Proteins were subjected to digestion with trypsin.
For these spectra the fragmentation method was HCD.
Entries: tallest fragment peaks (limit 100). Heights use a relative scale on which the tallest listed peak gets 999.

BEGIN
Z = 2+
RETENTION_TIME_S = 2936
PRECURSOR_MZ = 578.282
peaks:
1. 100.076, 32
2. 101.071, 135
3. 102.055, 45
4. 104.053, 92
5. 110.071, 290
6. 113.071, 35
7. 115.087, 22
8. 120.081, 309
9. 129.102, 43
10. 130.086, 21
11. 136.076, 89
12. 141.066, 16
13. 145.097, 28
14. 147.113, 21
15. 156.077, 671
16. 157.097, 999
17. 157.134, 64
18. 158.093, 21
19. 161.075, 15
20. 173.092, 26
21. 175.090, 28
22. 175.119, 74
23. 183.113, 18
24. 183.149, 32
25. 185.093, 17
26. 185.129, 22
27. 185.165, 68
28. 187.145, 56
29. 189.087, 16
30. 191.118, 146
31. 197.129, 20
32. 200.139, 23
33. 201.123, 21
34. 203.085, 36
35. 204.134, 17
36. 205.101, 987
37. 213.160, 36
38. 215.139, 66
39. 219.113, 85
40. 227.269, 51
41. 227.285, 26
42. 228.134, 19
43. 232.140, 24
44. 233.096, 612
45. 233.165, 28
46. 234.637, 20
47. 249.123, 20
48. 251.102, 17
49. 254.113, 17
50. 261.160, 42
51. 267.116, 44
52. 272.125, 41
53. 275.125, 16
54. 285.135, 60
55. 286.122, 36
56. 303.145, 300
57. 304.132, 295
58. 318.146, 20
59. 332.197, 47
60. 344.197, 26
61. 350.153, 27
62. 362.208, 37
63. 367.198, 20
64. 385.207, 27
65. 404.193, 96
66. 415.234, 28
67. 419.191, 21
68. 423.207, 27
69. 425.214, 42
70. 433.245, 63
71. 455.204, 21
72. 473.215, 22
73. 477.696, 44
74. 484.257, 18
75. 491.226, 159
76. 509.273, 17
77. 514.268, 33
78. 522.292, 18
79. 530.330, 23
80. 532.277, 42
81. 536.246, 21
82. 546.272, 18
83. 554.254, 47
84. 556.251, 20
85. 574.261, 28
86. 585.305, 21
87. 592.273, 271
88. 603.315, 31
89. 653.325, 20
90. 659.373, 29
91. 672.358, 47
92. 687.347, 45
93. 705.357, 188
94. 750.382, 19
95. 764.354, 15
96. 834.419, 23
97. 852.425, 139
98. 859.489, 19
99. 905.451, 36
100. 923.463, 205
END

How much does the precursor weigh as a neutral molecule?
Evaluating 2 × (m/z − 1.00728) gives 1154.549 Da.

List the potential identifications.
* TMAFLTSTFH: high, 99%

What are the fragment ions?
104.053 [M immonium], 110.071 [H immonium], 120.081 [F immonium], 156.077 [y1], 175.090 [internal MA-CO], 187.145 [internal LT-CO], 189.087 [internal TS], 191.118 [internal AF-CO], 197.129 [internal LT-H2O], 203.085 [internal MA], 205.101 [a2], 215.139 [internal LT], 219.113 [internal AF], 233.096 [b2], 233.165 [internal FL-CO], 249.123 [internal TF], 261.160 [internal FL], 285.135 [y2-H2O], 286.122 [b3-H2O], 303.145 [y2], 304.132 [b3], 332.197 [internal AFL], 344.197 [internal FLT-H2O], 350.153 [internal MAF], 362.208 [internal FLT], 404.193 [y3], 433.245 [internal AFLT], 473.215 [y4-H2O], 491.226 [y4], 546.272 [b5-H2O], 574.261 [y5-H2O], 592.273 [y5], 687.347 [y6-H2O], 705.357 [y6], 834.419 [y7-H2O], 852.425 [y7], 905.451 [y8-H2O], 923.463 [y8]

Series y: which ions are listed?
y1, y2, y3, y4, y5, y6, y7 and y8.